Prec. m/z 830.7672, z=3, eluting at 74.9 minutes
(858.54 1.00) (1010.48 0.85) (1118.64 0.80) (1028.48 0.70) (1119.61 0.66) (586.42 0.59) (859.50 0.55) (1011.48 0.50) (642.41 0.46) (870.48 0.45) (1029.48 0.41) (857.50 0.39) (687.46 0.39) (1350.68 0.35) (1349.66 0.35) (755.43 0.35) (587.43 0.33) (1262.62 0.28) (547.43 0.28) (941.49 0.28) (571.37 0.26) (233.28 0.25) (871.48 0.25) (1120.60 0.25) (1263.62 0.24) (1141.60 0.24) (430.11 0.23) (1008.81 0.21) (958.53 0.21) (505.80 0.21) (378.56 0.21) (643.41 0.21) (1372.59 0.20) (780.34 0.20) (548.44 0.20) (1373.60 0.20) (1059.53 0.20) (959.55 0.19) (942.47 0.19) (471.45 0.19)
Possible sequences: {"RGDEIALDASISGSPYPTITWIK": "99%"}
Elemental formula: C112H176N28O36; Theoretical neutral mass: 2489.2802 Da; Cleavages seen: 10 of 22; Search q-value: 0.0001; Species: Homo sapiens; Precursor neutral mass: 2489.280 Da; Stretches of unproven order: R1-A6, G13-S14, P15-Y16, P17-I19, T20-K23
What each peak is: y4 (547.43), y7 (858.54), y9 (1118.64), y11 (1262.62), y12 (1349.66), b6 (642.41), b7 (755.43), b7 2+ (378.56), b8 (870.48), b9 (941.49), b9 2+ (471.45), b10 (1028.48), b11 (1141.60), b14 (1372.59), b10-H2O (1010.48), b10-H2O 2+ (505.80), y7 2+ or a4 (430.11), b5 or b11 2+ (571.37), y7 isotope (859.50), b8 isotope (871.48), b9 isotope (942.47), b10-H2O isotope (1011.48), b10 isotope (1029.48), y9 isotope (1119.61), y11 isotope (1263.62), y12 isotope (1350.68), b14 isotope (1373.60)

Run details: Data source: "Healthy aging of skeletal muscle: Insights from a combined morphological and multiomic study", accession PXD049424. The material is from Homo sapiens. Cryosections lysed in SDS buffer with sonication, reduced (TCEP), alkylated (IAA), S-Trap trypsin digestion; nano-LC C18 120 min gradient, DIA acquisition on Orbitrap with iRT standards; MaxQuant library-based LFQ. Conditions of this sample: material: skeletal muscle biopsy; clinical group: healthy (no neuromuscular disorder); extract: whole tissue protein lysate, tryptic digest. Digested with trypsin. The instrument in this experiment was Orbitrap Fusion Lumos; ions were fragmented by HCD. Expect fragment mass errors of up to 0.5 m/z.